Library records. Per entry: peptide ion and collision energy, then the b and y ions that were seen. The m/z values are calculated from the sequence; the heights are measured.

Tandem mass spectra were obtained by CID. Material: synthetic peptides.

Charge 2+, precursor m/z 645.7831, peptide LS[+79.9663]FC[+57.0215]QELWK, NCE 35
281.090   10 "b2+"
288.163   3 "y4++"
333.192   49 "y2+"
428.158   3 "b3+"
432.208   7 "y6++"
446.276   25 "y3+"
505.742   21 "y7++"
575.319   29 "y4+"
588.189   100 "b4+"
703.377   32 "y5+"
716.247   4 "b5+"
845.290   5 "b6+"
863.408   36 "y6+"
958.374   5 "b7+"
1010.476   28 "y7+"
1144.453   6 "b8+"
1177.475   7 "y8+"

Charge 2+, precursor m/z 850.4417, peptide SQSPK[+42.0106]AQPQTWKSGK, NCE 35
291.166   6 "y3+"
303.130   2 "b3+"
385.196   2 "b7++"
400.183   1 "b4+"
417.727   2 "y7++"
419.261   6 "y4+"
466.253   2 "y8++"
570.288   3 "b5+"
605.341   11 "y5+"
641.325   8 "b6+"
650.854   3 "y11++"
699.380   100 "y12++"
706.388   9 "y6+"
742.896   94 "y13++"
769.384   15 "b7+"
777.389   1 "b14++"
806.926   1 "y14++"
834.447   2 "y7+"
931.500   78 "y8+"
994.495   2 "b9+"
1059.558   12 "y9+"
1095.543   3 "b10+"
1130.595   19 "y10+"
1281.622   6 "b11+"
1300.701   3 "y11+"
1397.754   14 "y12+"
1409.717   4 "b12+"
1484.786   5 "y13+"
1496.749   2 "b13+"

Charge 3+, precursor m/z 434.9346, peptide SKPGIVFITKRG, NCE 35
216.134   9 "b2+"
361.221   1 "y6++"
410.756   1 "y7++"
461.283   3 "y4+"
495.808   1 "y9++"
536.332   1 "b10++"
544.335   100 "y10++"
574.367   2 "y5+"
721.436   2 "y6+"

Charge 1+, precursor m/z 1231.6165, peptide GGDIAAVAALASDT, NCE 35
485.235   2 "b6+"
584.304   6 "b7+"
648.320   3 "y7+"
655.341   9 "b8+"
726.378   32 "b9+"
747.388   1 "y8+"
818.425   2 "y9+"
839.462   64 "b10+"
910.499   100 "b11+"
997.531   38 "b12+"
1112.558   45 "b13+"

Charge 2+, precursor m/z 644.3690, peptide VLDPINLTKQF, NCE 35
213.160   3 "b2+"
294.145   3 "y2+"
328.187   3 "b3+"
422.240   3 "y3+"
480.779   4 "y8++"
497.800   5 "b9++"
523.287   4 "y4+"
538.324   10 "b5+"
561.830   100 "b10++"
594.835   5 "y10++"
636.372   25 "y5+"
750.414   7 "y6+"
765.451   5 "b7+"
866.498   3 "b8+"
960.551   11 "y8+"
994.593   7 "b9+"
1075.578   7 "y9+"
1122.652   6 "b10+"

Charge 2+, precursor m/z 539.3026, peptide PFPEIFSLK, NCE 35
245.128   29 "b2+"
417.242   19 "y7++"
490.776   6 "y8++"
494.297   1 "y4+"
607.381   2 "y5+"
736.424   1 "y6+"
833.477   100 "y7+"
980.545   2 "y8+"

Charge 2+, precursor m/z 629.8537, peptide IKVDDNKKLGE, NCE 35
242.186   16 "b2+"
286.158   7 "b5++"
318.166   14 "y3+"
341.255   18 "b3+"
343.179   5 "b6++"
402.217   5 "y7++"
407.227   5 "b7++"
446.261   23 "y4+"
456.282   32 "b4+"
459.730   5 "y8++"
471.274   27 "b8++"
509.264   70 "y9++"
527.816   100 "b9++"
556.327   59 "b10++"
571.309   45 "b5+"
573.312   57 "y10++"
685.352   11 "b6+"
688.399   52 "y6+"
803.426   48 "y7+"
813.446   43 "b7+"
918.453   48 "y8+"
941.541   32 "b8+"
1017.521   100 "y9+"
1054.625   7 "b9+"

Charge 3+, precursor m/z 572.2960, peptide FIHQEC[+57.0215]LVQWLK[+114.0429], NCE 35
261.160   68 "b2+"
280.663   1 "y3++"
328.164   2 "b5++"
344.692   7 "y4++"
374.240   32 "y2+"
394.227   9 "y5++"
398.219   3 "b3+"
408.179   12 "b6++"
450.769   21 "y6++"
464.721   25 "b7++"
514.255   50 "b8++"
526.277   6 "b4+"
530.784   5 "y7++"
560.319   53 "y3+"
578.284   2 "b9++"
595.305   1 "y8++"
655.320   10 "b5+"
659.335   4 "y9++"
671.324   100 "b10++"
688.378   35 "y4+"
727.866   58 "y10++"
784.406   2 "y11++"
787.446   21 "y5+"
815.350   9 "b6+"
900.530   8 "y6+"
928.435   17 "b7+"
1027.503   8 "b8+"
1155.562   3 "b9+"

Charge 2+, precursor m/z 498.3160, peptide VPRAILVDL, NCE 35
212.637   1 "b4++"
247.129   41 "y2+"
325.721   3 "b6++"
346.197   7 "y3+"
353.230   1 "b3+"
375.255   8 "b7++"
424.267   3 "b4+"
432.769   100 "b8++"
448.782   3 "y8++"
459.281   5 "y4+"
537.351   10 "b5+"
650.435   27 "b6+"
749.503   82 "b7+"
864.530   16 "b8+"

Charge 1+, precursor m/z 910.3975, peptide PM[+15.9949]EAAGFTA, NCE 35
374.138   29 "b3+"
445.175   31 "b4+"
466.230   2 "y5+"
516.212   29 "b5+"
537.267   6 "y6+"
573.234   11 "b6+"
666.309   9 "y7+"
720.302   100 "b7+"
813.345   3 "y8+"
821.350   62 "b8+"

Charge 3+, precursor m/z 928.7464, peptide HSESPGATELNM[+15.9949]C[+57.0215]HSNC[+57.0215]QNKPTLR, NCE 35
288.203   5 "y2+"
354.141   5 "b3+"
428.754   2 "y7++"
441.173   19 "b4+"
486.303   51 "y4+"
508.769   2 "y8++"
565.790   2 "y9++"
609.306   9 "y10++"
614.398   12 "y5+"
677.836   7 "y11++"
715.787   5 "b13++"
728.441   14 "y6+"
757.851   21 "y12++"
767.332   9 "b8+"
784.317   7 "b14++"
827.833   5 "b15++"
831.369   5 "y13++"
856.500   21 "y7+"
884.854   9 "b16++"
888.390   23 "y14++"
896.374   60 "b9+"
944.932   9 "y15++"
1009.458   9 "b10+"
1016.531   7 "y8+"
1028.899   5 "b18++"
1059.978   2 "y17++"
1085.920   16 "b19++"
1095.496   9 "y18++"
1123.501   12 "b11+"
1130.573   9 "y9+"
1172.533   100 "y20++"
1216.049   33 "y21++"
1217.606   40 "y10+"
1249.018   37 "b22++"
1270.537   5 "b12+"
1280.571   74 "y22++"
1305.560   9 "b23++"
1324.087   51 "y23++"
1354.664   2 "y11+"
1430.568   5 "b13+"

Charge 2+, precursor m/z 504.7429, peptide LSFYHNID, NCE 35
201.123   27 "b2+"
247.129   4 "y2+"
331.151   4 "y5++"
348.192   4 "b3+"
361.172   2 "y3+"
381.682   10 "b6++"
404.685   45 "y6++"
438.224   47 "b7++"
448.201   16 "y7++"
498.231   12 "y4+"
648.314   12 "b5+"
661.294   31 "y5+"
762.357   24 "b6+"
808.362   100 "y6+"
875.441   43 "b7+"
895.394   31 "y7+"

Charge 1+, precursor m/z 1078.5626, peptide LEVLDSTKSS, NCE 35
321.177   3 "y3+"
342.202   6 "b3+"
422.225   4 "y4+"
455.286   6 "b4+"
509.257   18 "y5+"
570.313   16 "b5+"
624.284   13 "y6+"
657.345   7 "b6+"
737.368   9 "y7+"
758.393   19 "b7+"
836.436   23 "y8+"
886.488   20 "b8+"
973.520   100 "b9+"

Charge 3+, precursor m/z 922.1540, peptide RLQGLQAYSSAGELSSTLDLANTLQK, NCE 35
275.171   4 "y2+"
284.682   2 "b5++"
337.695   2 "y6++"
388.255   8 "y3+"
398.251   3 "b3+"
451.751   2 "y8++"
455.272   2 "b4+"
489.303   20 "y4+"
508.293   3 "y9++"
509.277   2 "b9++"
552.793   3 "b10++"
558.817   2 "y10++"
568.357   6 "b5+"
588.312   4 "b11++"
602.333   1 "y11++"
603.346   53 "y5+"
616.823   2 "b12++"
645.849   2 "y12++"
674.383   38 "y6+"
681.344   21 "b13++"
696.415   5 "b6+"
702.391   5 "y13++"
737.886   26 "b14++"
767.452   6 "b7+"
781.402   32 "b15++"
787.467   27 "y7+"
795.423   11 "y15++"
824.918   11 "b16++"
830.941   6 "y16++"
874.457   9 "y17++"
875.442   19 "b17++"
902.494   51 "y8+"
930.516   8 "b8+"
931.984   5 "b18++"
989.497   35 "b19++"
999.505   7 "y19++"
1015.578   24 "y9+"
1017.548   18 "b9+"
1035.023   8 "y20++"
1046.039   47 "b20++"
1081.558   100 "b21++"
1099.053   4 "y21++"
1104.580   8 "b10+"
1116.626   15 "y10+"
1138.579   57 "b22++"
1155.595   6 "y22++"
1175.617   6 "b11+"
1184.106   5 "y23++"
1189.103   15 "b23++"
1203.658   21 "y11+"
1232.638   4 "b12+"
1245.645   37 "b24++"
1248.135   3 "y24++"
1290.690   15 "y12+"
1304.677   3 "y25++"
1309.675   55 "b25++"
1361.681   4 "b13+"
1403.774   2 "y13+"
1474.765   3 "b14+"
1561.797   1 "b15+"
1589.838   2 "y15+"
1749.877   2 "b17+"